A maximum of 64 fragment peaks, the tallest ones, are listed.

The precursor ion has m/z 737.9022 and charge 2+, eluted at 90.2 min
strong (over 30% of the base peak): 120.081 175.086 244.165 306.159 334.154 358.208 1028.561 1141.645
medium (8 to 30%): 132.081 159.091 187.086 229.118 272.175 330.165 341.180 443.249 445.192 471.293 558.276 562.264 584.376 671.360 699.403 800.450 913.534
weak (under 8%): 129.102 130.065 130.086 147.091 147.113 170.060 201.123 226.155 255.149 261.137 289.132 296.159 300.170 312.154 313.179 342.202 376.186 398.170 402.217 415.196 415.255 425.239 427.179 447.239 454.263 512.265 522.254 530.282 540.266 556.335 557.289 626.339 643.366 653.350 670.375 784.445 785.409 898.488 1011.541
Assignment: FWLDITDLLNPK [low, 50%]; alternatively FWIDITDLLNPK [low, 50%]
These differ only by I and L, which have the same mass.
Neutral mass: 1473.790 Da
Peak annotations (best match):
| m/z | ion |
|---|---|
| 120.081 | imm F |
| 129.102 | y_1-H2O |
| 130.086 | y_1-NH3 |
| 147.113 | y_1 |
| 159.091 | imm W |
| 201.123 | internal LD-CO |
| 226.155 | y_2-H2O |
| 229.118 | internal LD |
| 244.165 | y_2 |
| 272.175 | internal WL-CO |
| 300.170 | internal WL |
| 306.159 | a_2 |
| 312.154 | internal DIT-H2O |
| 330.165 | internal DIT |
| 334.154 | b_2 |
| 341.180 | y_3-NH3 |
| 342.202 | internal LDI |
| 358.208 | y_3 |
| 415.196 | internal WLD |
| 443.249 | internal LDIT |
| 445.192 | internal DITD |
| 447.239 | b_3 |
| 454.263 | y_4-NH3 |
| 471.293 | y_4 |
| 562.264 | b_4 |
| 584.376 | y_5 |
| 699.403 | y_6 |
| 800.450 | y_7 |
| 913.534 | y_8 |
| 1011.541 | y_9-NH3 |
| 1028.561 | y_9 |
| 1141.645 | y_10 |

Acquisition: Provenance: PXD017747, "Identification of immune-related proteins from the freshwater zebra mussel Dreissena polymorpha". This one is from Dreissena polymorpha. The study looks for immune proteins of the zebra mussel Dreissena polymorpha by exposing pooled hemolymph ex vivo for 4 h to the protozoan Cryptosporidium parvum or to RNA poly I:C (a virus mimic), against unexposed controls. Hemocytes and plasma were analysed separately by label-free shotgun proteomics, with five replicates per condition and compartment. Proteins were cut into peptides with trypsin. MS instrument: Q Exactive HF.